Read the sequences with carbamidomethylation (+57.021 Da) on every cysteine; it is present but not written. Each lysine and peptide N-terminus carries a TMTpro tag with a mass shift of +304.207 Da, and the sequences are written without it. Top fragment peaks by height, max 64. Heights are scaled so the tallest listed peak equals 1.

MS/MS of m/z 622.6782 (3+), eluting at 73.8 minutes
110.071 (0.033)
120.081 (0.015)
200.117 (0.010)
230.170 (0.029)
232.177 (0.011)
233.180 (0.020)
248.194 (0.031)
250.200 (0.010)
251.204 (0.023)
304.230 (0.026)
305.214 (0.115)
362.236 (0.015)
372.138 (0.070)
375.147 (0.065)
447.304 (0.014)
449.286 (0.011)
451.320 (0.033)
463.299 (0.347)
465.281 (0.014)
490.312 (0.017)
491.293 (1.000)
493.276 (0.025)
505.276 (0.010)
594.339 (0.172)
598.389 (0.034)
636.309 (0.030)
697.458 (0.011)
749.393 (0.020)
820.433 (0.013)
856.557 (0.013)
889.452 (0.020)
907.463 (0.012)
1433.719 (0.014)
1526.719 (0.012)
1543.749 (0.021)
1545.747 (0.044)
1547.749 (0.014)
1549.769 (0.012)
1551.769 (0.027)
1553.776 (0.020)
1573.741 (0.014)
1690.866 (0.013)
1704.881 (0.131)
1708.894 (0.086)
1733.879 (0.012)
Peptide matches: no reliable match
Neutral mass: 1865.013 Da

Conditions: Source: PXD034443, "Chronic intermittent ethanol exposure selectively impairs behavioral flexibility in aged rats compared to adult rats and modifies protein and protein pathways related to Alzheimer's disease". The sample was taken from Rattus norvegicus. Experimental condition: material: hippocampus; time: aged (70 weeks old at start); tmt mix: ethanol gavage and water gavage rats; fraction: 15. For digestion, trypsin was used. The instrument was Q Exactive HF.